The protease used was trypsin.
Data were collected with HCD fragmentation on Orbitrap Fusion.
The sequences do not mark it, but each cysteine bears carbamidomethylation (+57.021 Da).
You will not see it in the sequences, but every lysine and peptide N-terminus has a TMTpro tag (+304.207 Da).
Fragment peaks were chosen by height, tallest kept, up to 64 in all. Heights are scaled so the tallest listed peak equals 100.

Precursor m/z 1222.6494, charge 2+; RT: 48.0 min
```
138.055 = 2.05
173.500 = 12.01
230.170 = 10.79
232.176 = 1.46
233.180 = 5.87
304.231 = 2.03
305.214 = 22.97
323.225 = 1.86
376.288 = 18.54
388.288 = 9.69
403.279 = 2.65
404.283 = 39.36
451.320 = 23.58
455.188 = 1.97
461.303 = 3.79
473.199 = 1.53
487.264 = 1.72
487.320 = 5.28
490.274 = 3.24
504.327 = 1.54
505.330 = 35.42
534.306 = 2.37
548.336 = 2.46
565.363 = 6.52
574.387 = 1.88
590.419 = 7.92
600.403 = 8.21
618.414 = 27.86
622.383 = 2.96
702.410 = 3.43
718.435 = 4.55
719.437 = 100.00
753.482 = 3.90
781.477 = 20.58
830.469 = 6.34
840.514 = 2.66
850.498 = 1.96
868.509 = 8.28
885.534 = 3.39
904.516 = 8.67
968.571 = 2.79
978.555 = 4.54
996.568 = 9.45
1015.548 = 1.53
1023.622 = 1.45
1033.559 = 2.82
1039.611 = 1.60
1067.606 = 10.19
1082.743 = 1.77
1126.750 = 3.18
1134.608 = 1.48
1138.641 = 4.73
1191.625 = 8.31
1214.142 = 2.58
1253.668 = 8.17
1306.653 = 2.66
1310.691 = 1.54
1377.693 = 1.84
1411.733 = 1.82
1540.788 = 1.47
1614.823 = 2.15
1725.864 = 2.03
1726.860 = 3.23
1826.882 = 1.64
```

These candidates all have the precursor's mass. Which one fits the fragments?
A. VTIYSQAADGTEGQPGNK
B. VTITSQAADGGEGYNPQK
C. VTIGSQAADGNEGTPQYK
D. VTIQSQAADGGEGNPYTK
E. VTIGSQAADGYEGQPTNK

A
Matched b and y ions per candidate: 24 for A, 7 for B, 5 for C, 5 for D and 6 for E.

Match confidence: near certain, 99%
Explained peaks:
mz,ion
305.214,cleaved tag
376.288,a1
404.283,b1
451.320,y1
487.320,b2-H2O
505.330,b2
548.336,y2-NH3
565.363,y2
590.419,a3
600.403,b3-H2O
618.414,b3
622.383,y3
702.410,y4-NH3
719.437,y4
753.482,a4
781.477,b4
830.469,y5-NH3
840.514,a5
850.498,b5-H2O
868.509,b5
904.516,y6
968.571,a6
978.555,b6-H2O
996.568,b6
1015.548,y7-H2O
1033.559,y7
1039.611,a7
1067.606,b7
1134.608,y8
1138.641,b8
1191.625,y9
1214.142,parent-NH3++
1253.668,b9
1306.653,y10
1310.691,b10
1377.693,y11
1411.733,b11
1540.788,b12
1725.864,b14
1726.860,b14 M+1
1826.882,y15